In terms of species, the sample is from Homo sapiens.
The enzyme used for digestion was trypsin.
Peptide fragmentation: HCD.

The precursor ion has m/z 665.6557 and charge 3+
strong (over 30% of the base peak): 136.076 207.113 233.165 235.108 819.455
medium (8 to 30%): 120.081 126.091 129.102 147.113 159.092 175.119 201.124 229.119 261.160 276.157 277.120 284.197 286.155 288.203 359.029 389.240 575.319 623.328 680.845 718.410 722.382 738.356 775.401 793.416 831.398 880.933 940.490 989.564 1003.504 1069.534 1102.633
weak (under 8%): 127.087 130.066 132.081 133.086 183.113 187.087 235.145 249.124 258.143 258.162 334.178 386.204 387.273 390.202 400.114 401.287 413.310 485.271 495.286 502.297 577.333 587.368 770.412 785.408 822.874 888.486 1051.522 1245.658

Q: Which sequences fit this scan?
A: AYVWDN[Deamidated]NKDLAEWLEK - 0.95 / AYVWDNN[Deamidated]KDLAEWLEK - 0.05

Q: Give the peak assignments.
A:
ion	m/z
y1-H2O+	129.10
y2-NH3++	130.07
immonium Y	136.08
y1+	147.11
immonium W	159.09
int DL-CO	201.12
a2+	207.11
int DL	229.12
b2+	235.11
y2-H2O+	258.14
int VW-CO	258.16
y2+	276.16
int VW	286.16
b3+	334.18
y3+	389.24
y4+	575.32
y10++	623.33
y11++	680.85
y12++	738.36
y6+	775.40
y13-NH3++	822.87
y13++	831.40
y14++	880.93
y7+	888.49
y8+	1003.50
y10+	1245.66

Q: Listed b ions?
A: b2 and b3.

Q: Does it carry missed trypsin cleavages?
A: Missed after K8; count 1.

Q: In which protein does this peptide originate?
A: Acetyl-CoA carboxylase 1 (ACACA, Q13085), residues 2261 to 2276.